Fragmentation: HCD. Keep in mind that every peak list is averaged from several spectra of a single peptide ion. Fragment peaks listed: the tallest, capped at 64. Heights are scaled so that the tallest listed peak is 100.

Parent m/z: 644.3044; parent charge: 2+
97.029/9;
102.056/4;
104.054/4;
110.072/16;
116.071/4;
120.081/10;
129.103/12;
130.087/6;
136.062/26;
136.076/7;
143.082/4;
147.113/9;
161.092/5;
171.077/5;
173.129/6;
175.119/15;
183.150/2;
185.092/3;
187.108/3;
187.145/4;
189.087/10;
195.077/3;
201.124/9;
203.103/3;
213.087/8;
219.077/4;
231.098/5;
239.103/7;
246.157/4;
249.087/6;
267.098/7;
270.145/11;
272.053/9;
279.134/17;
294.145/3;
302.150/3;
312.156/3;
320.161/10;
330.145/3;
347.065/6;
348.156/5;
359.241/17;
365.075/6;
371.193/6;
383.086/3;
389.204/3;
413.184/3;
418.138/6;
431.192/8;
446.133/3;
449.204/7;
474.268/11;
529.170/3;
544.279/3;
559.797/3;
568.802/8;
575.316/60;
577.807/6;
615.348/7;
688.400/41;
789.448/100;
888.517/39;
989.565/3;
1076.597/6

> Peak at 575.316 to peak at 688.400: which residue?
A residue mass of 113.084, that of leucine or isoleucine (L/I), matches the observed gap of 113.084.

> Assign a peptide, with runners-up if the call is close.
MS(ph)TVTITDLAR [good]; or MST(ph)VTITDLAR [speculative]
The doubt is over which residue is modified.

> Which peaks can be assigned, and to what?
immonium M (104.054); int(TV-CO) (173.129); y1 (175.119); int(TV) (201.124); y2 (246.157); y3 (359.241); y4 (474.268); y5 (575.316); y6 (688.400); y7 (789.448); y8 (888.517); y9 (989.565)